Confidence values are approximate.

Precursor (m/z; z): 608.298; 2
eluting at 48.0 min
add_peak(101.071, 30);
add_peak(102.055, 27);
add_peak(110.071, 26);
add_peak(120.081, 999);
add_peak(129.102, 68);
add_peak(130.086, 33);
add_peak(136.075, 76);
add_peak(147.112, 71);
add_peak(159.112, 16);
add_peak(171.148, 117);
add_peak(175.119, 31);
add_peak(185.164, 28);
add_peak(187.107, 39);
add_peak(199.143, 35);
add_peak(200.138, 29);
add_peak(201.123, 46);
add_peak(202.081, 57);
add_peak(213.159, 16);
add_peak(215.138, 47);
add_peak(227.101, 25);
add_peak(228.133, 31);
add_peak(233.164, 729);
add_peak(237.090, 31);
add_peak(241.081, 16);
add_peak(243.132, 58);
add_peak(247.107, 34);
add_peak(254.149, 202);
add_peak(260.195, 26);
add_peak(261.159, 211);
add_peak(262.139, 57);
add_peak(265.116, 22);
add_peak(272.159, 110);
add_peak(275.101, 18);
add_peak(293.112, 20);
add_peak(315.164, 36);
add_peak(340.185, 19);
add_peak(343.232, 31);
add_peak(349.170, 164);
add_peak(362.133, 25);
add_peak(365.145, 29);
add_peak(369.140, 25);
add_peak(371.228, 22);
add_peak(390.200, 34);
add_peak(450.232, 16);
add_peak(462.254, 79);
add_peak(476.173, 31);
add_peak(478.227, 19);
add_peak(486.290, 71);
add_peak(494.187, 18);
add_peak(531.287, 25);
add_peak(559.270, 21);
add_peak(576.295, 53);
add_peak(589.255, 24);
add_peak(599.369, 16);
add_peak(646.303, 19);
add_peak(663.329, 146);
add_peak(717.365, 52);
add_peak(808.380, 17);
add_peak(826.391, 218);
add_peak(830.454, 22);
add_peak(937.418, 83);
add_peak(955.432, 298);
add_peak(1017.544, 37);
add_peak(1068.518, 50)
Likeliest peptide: FLEYSNLSDK (99%)
PTMs: none | Calculated mass: 1214.5819 Da | Matched intensity: 76% | Backbone bonds with an ion: 9 of 9
Peaks accounted for: 147.112 y1 | 262.139 y2 | 349.170 y3 | 462.254 y4 | 576.295 y5 | 663.329 y6 | 826.391 y7 | 955.432 y8 | 1068.518 y9 | 261.159 b2 | 390.200 b3 | 129.102 y1-18 | 130.086 y1-17 | 559.270 y5-17 | 646.303 y6-17 | 808.380 y7-18 | 937.418 b8-17 | 233.164 a2 | 200.138 internal NL-28 | 201.123 internal LS | 202.081 internal SN | 215.138 internal LE-28 | 228.133 internal NL | 243.132 internal LE | 265.116 internal EY-28 | 275.101 internal EY-18 | 293.112 internal EY | 315.164 internal SNL | 365.145 internal YSN | 478.227 internal YSNL | 494.187 internal EYSN | 102.055 Imm-E | 120.081 Imm-F | 136.075 Imm-Y

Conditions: The sample was prepared from Drosophila melanogaster. The protease here was trypsin. The fragmentation method was HCD, and the measurements were made on Q Exactive.